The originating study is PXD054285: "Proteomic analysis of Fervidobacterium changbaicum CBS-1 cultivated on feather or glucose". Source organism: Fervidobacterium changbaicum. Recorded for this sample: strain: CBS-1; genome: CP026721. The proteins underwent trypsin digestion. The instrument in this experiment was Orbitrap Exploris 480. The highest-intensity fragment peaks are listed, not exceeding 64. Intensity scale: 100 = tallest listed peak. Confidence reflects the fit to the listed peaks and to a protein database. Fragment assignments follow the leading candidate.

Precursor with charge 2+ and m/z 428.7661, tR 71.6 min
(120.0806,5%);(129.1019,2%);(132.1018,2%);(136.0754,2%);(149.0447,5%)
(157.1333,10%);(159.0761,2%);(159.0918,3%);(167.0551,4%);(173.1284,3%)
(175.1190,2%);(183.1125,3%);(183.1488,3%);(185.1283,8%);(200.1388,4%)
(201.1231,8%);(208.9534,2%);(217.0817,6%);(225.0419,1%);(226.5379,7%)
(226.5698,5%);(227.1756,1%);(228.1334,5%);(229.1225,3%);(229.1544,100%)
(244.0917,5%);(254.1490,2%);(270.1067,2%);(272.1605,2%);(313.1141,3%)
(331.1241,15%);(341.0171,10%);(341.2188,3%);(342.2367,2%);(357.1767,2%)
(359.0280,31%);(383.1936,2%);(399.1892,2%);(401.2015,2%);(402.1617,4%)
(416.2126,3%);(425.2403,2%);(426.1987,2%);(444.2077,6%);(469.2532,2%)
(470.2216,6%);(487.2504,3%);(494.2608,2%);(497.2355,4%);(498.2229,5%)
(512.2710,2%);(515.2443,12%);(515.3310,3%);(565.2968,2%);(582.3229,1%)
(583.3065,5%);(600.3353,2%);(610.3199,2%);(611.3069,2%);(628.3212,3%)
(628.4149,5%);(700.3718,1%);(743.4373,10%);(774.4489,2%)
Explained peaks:
m/z 175.1190: y1
m/z 201.1231: a2
m/z 515.3310: y4
m/z 628.4149: y5
m/z 743.4373: y6
Candidates, best first:
- IDLNILR [probable, 90%]
Mods: none
Precursor error: -0.2 ppm
Source protein: Probable glycine dehydrogenase (decarboxylating) subunit 1 (gcvPA, A0ABX5QQR5)
Protein positions: 190-196
Taxon: Fervidobacterium changbaicum
Precursor neutral mass: 855.518 Da
Order not shown by the fragments: N4-L6